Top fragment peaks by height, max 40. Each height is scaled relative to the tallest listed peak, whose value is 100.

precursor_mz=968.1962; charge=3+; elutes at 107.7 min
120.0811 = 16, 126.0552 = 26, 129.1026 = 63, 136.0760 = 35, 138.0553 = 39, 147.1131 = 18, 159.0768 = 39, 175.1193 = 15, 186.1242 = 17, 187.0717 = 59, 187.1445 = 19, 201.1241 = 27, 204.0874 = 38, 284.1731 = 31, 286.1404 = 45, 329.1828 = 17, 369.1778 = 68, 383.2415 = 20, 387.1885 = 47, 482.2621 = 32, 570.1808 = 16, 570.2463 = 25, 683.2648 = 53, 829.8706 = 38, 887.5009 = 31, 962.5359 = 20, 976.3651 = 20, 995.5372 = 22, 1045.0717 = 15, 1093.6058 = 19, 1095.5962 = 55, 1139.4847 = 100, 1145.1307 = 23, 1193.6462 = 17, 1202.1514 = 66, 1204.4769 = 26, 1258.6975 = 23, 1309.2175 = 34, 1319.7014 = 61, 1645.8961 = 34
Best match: DAVTINVTVTDKPTKPEGPIQISDVHK
How sure: 99%
Monoisotopic mass: 2901.5448 Da
Mass error: +7.6 ppm
Bonds covered: 15 of 26
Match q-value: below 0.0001
Neutral mass: 2901.567 Da
Order not fixed by the main ion series: D1-A2, T10-D11, P13-K15, P16-E17, G18-D24
Matched peaks:
y1-H2O 129.1026
y1 147.1131
a2 159.0768
b2 187.0717
int(VT) 201.1241
y2 284.1731
b3 286.1404
int(TIN) 329.1828
b4-H2O 369.1778
y3 383.2415
b4 387.1885
b5-H2O 482.2621
y16²⁺ 887.5009
y18²⁺ 995.5372
y19²⁺ 1045.0717
y10 1093.6058
y20²⁺ 1095.5962
y21²⁺ 1145.1307
y22-NH3²⁺ 1193.6462
y22²⁺ 1202.1514
y23²⁺ 1258.6975
y24²⁺ 1309.2175
y12 1319.7014
y15 1645.8961

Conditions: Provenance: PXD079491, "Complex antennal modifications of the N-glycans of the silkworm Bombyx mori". Source species: Bombyx mori. The study characterises the N-glycome and N-glycoproteome of the silkworm Bombyx mori larvae and pupae, including virus-susceptible and virus-resistant strains, and finds glucuronylated and phosphorylcholine-modified glycans. The deposited run is a HILIC-enriched tryptic glycopeptide sample used to identify which proteins carry these glycans. Sample details: extract: HILIC glycopeptide enrichment, trypsin in-solution digest. The digest was prepared with trypsin. Recorded with HCD fragmentation (instrument: Q Exactive HF).